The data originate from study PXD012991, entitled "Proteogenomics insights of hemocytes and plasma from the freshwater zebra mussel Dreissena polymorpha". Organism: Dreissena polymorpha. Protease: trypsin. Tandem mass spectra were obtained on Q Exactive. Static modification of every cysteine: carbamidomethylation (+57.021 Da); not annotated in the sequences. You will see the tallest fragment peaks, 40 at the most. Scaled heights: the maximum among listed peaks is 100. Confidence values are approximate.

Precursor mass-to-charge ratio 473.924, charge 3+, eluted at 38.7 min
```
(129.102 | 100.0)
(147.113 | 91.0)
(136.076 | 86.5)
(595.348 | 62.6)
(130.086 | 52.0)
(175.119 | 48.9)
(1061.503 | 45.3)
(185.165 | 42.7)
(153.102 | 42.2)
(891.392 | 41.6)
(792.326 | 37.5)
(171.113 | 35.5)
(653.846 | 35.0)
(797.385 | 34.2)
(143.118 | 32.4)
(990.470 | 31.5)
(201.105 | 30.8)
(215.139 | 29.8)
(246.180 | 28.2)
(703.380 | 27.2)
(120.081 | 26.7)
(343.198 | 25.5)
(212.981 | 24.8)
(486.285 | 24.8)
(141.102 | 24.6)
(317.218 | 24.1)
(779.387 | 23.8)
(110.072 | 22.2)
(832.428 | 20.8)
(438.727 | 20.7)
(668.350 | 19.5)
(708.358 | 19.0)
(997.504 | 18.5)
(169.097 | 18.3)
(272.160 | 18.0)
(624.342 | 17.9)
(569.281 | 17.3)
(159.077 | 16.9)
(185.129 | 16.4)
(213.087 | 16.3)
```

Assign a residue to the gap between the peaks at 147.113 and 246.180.
Measured gap 99.067 versus residue mass 99.068: a match to valine (V).

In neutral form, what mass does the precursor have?
Multiplying (m/z − 1.00728) by 3 gives a neutral mass of 1418.750 Da.

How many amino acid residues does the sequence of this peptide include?
The peptide is 13 residues long.

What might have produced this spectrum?
* LGYDGRQDVVAVK, probability 0.99

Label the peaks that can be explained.
y1-H2O at 129.102; y1-NH3 at 130.086; imm Y at 136.076; a2 at 143.118; y1 at 147.113; b2-H2O at 153.102; b2 at 171.113; y2 at 246.180; y3 at 317.218; y9++ at 486.285; y12++ at 653.846
Probable co-eluting peptide: VLPDSLEVQHER, 3+, precursor 474.58. Ions: y1 at 175.119; y4 at 569.281; y5 at 668.350; y6 at 797.385; y8 at 997.504